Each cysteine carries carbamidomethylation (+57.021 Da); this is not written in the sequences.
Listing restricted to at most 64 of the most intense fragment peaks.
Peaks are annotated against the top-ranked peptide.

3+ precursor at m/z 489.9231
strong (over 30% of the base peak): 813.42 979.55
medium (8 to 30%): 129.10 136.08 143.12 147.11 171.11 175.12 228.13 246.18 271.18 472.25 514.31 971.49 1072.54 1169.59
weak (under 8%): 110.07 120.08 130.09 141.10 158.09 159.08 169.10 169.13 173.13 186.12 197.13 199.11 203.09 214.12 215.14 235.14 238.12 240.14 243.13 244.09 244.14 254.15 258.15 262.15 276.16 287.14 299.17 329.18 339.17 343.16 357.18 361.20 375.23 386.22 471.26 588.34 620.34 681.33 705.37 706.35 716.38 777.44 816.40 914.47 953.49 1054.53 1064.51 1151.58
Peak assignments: 141.10 = internal AP-CO | 143.12 = a2 | 158.09 = y1-NH3 | 159.08 = internal TG | 169.10 = internal AP | 171.11 = b2 | 175.12 = y1 | 199.11 = internal PT | 228.13 = b3 | 271.18 = a4 | 299.17 = b4 | 343.16 = internal GTPS | 357.18 = internal PTGT | 386.22 = y3 | 514.31 = y4 | 716.38 = y6 | 813.42 = y7 | 914.47 = y8 | 953.49 = y9-H2O | 971.49 = y9 | 1054.53 = y10-H2O | 1072.54 = y10 | 1151.58 = y11-H2O | 1169.59 = y11
Proposed peptides:
* GLGAPTGTPSDKPNR (99%)
Calculated mass: 1466.7478 Da
Precursor error: -0.2 ppm
Share of listed intensity explained: 47%
Cleavages seen: 11 of 14
Neutral mass: 1466.747 Da

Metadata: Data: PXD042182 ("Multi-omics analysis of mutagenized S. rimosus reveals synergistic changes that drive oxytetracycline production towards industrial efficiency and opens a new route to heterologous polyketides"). Species sampled: Streptomyces rimosus subsp. rimosus. Digestion of the proteins employed trypsin. The instrument in this experiment was Q Exactive HF. These are deconvoluted peaks, so an ion of higher charge, the precursor included, can appear at its 1+ m/z.